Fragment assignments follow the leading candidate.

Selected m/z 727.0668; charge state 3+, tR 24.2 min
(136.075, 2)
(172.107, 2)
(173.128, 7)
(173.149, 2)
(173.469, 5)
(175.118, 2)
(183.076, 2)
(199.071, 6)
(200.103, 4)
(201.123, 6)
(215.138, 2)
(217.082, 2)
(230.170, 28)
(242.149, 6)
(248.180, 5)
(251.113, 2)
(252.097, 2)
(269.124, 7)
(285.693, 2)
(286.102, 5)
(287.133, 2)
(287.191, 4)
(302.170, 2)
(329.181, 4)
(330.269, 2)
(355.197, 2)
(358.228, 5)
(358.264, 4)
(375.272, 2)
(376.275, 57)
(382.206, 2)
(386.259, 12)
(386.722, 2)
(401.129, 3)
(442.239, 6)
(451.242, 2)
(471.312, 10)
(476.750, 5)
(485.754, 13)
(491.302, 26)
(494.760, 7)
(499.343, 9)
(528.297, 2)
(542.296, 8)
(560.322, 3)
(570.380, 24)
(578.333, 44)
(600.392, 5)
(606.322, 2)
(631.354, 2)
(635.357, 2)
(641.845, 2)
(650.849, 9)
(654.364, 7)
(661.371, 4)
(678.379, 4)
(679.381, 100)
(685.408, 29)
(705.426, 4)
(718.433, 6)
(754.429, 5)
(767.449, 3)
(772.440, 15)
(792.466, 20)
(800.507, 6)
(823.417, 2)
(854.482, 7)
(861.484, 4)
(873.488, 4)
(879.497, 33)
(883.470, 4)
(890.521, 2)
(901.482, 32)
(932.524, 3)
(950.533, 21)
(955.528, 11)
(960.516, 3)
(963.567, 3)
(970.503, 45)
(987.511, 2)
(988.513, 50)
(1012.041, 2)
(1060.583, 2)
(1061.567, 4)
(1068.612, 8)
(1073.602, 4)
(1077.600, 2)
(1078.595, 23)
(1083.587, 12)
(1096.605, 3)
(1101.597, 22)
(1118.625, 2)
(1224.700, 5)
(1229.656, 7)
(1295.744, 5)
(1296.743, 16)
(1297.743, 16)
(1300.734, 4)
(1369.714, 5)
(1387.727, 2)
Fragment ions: 679.381 (y4), 376.275 (y1), 988.513 (b7), 970.503 (b7-H2O), 578.333 (y3), 879.497 (y6), 901.482 (b6), 685.408 (b4), 230.170 (intact tag), 491.302 (y2), 570.380 (b3), 1078.595 (y8), 1101.597 (b8), 950.533 (y7), 792.466 (y5), 772.440 (b5), 1083.587 (b8-H2O), 471.312 (b2), 173.128 (int SL-CO), 1229.656 (b9), 269.124 (int QAS-H2O), 201.123 (int SL), 242.149 (int LQ), 199.071 (int SE-H2O), 754.429 (b5-H2O), 1369.714 (b11-H2O), 358.228 (b1), 358.264 (y1-H2O), 329.181 (int SLQ), 1073.602 (a8), 861.484 (y6-H2O), 661.371 (y4-H2O), 873.488 (a6), 1061.567 (y8-NH3), 883.470 (b6-H2O), 200.103 (int QA), 960.516 (a7), 932.524 (y7-H2O), 560.322 (y3-H2O), 172.107 (int QA-CO), 287.133 (int QAS), 217.082 (int SE), 302.170 (int SIT), 1060.583 (y8-H2O), 215.138 (int IT), 1387.727 (b11)
Putative peptide: [TMT6plex]-QLVDSESLQASITSDK[TMT6plex]
Posterior probability: 99%
Other candidates: none
Modifications: a TMT 6/10/11-plex tag on the N-terminus and a TMT 6/10/11-plex tag on K16 | Formula: C87[13C]8H161N21[15N]2O34 | Share of listed intensity explained: 74% | Cleavages seen: 15 of 15 | Protein match: Peptide hydrolase (CTHT_0037000, G0S7N9) | Position in protein: 52-67 | Protein's organism: Chaetomium thermophilum | Observed mass: 2178.179 Da

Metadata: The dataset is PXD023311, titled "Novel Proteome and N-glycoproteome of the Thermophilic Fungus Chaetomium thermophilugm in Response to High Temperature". Sampled organism(s): Thermochaetoides thermophila. Experimental condition: strain: CGMCC 3.17990; material: mycelium; medium: CCM medium; time: 3 days growth; temperature: 30, 50 and 55 °C mixed in one TMT set; fraction: 14. Protease: trypsin. Fragmentation: HCD; instrument: Q Exactive Plus.